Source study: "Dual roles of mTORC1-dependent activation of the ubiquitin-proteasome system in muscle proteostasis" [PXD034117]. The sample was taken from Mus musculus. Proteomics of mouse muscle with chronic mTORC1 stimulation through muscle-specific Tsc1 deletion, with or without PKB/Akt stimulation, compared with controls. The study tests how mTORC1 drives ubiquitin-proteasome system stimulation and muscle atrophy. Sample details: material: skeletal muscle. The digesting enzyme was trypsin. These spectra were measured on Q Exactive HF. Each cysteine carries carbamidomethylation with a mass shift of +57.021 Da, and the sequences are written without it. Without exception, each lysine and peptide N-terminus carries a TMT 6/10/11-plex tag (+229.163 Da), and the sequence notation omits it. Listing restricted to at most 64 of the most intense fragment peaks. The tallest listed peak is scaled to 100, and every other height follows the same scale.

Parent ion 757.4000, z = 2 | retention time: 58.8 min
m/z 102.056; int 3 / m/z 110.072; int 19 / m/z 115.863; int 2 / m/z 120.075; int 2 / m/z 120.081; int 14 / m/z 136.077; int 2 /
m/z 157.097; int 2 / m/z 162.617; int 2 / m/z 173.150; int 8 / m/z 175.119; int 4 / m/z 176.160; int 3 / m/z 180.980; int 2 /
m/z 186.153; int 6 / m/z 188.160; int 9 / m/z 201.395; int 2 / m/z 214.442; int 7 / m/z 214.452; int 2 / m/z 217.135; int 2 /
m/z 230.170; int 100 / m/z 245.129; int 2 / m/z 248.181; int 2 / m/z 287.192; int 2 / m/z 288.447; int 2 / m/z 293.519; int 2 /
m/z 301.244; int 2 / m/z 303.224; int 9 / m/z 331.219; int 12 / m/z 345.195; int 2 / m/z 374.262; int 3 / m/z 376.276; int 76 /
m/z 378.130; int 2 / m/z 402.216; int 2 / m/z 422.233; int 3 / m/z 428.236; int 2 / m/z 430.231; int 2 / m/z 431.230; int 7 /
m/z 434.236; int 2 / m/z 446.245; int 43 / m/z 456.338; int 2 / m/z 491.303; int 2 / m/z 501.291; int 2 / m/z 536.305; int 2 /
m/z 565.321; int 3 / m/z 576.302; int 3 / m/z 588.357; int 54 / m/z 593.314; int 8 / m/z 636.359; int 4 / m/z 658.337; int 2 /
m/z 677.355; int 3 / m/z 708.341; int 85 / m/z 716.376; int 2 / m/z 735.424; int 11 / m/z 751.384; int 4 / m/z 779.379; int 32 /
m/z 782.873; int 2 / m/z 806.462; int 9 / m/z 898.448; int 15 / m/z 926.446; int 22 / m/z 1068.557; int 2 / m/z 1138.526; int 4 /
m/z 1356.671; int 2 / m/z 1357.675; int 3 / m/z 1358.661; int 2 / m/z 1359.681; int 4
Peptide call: TN(deam)FDAFPDK
Estimated confidence: confident, 99%
Mods: deamidation on N2
Formula: C64[13C]8H106N12[15N]2O21
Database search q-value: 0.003
Precursor neutral mass: 1512.785 Da
Assigned peaks:
230.170  tag ion
708.341  b_4
376.276  y_1
588.357  y_3
446.245  b_2
779.379  b_5
926.446  b_6
898.448  a_6
120.081  immonium F
331.219  b_1
735.424  y_4
806.462  y_5
303.224  a_1
593.314  b_3
1138.526  b_8
751.384  a_5
565.321  a_3
378.130  int(N(deam)FD)
245.129  int(FP)
428.236  b_2-H2O
217.135  int(FP-CO)
1068.557  y_7
491.303  y_2